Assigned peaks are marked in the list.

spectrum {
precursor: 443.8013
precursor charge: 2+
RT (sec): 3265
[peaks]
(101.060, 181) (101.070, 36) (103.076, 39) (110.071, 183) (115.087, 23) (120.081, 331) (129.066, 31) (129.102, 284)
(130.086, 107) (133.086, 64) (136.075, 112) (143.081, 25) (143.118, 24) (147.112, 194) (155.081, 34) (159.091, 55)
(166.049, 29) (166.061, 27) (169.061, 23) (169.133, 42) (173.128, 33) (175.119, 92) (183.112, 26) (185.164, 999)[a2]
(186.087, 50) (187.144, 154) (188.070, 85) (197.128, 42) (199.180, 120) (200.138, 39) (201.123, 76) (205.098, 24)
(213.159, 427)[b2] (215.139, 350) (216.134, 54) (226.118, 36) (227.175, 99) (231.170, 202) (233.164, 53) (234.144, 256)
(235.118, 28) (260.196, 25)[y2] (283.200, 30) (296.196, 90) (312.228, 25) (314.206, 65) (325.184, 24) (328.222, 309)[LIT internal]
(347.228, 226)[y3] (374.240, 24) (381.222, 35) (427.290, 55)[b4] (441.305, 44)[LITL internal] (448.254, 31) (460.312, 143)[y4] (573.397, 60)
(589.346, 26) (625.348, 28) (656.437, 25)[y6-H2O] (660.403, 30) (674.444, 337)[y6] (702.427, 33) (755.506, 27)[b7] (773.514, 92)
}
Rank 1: VLITLSKL
Assignment confidence: tentative
Runners-up: VLTILSKL, tentative
These differ by one swap of neighbours.

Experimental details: Species: Drosophila melanogaster. Digestion: trypsin. MS instrument: Q Exactive | fragmentation: HCD.